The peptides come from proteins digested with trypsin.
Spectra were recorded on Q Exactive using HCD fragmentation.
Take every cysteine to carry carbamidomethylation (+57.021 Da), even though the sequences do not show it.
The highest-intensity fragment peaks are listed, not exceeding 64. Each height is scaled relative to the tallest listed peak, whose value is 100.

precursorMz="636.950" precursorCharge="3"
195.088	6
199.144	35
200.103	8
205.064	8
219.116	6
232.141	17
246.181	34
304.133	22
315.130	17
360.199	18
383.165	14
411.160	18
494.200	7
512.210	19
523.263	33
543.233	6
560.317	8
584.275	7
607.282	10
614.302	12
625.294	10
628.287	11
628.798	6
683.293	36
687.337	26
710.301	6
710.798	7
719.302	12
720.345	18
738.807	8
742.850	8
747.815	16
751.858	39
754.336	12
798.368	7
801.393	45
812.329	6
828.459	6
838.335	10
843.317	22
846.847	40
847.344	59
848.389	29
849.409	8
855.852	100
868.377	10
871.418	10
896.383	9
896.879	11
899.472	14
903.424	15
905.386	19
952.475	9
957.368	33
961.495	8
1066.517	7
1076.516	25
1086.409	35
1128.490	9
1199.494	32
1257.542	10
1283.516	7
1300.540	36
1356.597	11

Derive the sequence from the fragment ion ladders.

The precursor is at m/z 636.950, its charge is 3+, and its neutral mass is 1907.828 Da.

From the C-terminus, the y series, with water plus one proton (19.018) as its origin:
y2 232.141: +213.123 = possibly G + R, or N + V
y3 360.199: +128.058 = Q
y4 523.263: +163.064 = Y
y5 683.293: +160.030 = C(+57.02)
y6 843.317: +160.024 = C(+57.02)
y7 957.368: +114.051 = N
y8 1086.409: +129.041 = E
y9 1199.494: +113.085 = L/I
y10 1300.540: +101.046 = T
MH+ minus the last y ion: 608.30 = unidentified residues

b fragments, read from the N-terminus, starting with one proton (1.007):
b2 199.144: +198.137 = a mass that would fit V + V
b? 952.475: +753.331 = unidentified residues
b? 1066.517: +114.042 = N

Joining the ladders at b 199.144 and y 1300.540: 410.16 = unidentified residues

Putting the steps together: <198.137><410.16>TLENCCYQ<213.123>. This is not a full sequence. Mass does not tell L from I, so L stands for either.

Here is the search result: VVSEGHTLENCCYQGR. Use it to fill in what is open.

198.137: VV, 198.137 by calculation
410.16: SEGH, 410.155 by calculation
213.123: GR, 213.123 by calculation
Total: 1907.825 Da calculated, 1907.828 Da from the precursor.

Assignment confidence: 99%
Peaks accounted for: y2 232.141, y3 360.199, y4 523.263, y5 683.293, y6 843.317, y7 957.368, y8 1086.409, y9 1199.494, y10 1300.540, y11++ 719.302, y12++ 747.815, y13++ 812.329, y14++ 855.852, y15++ 905.386, b2 199.144, b9 952.475, b10 1066.517, y10-NH3 1283.516, y11-H2O++ 710.301, y11-NH3++ 710.798, y12-H2O++ 738.807, y14-H2O++ 846.847, y14-NH3++ 847.344, y15-H2O++ 896.383, y15-NH3++ 896.879, internal GH 195.088, internal SEGH 411.160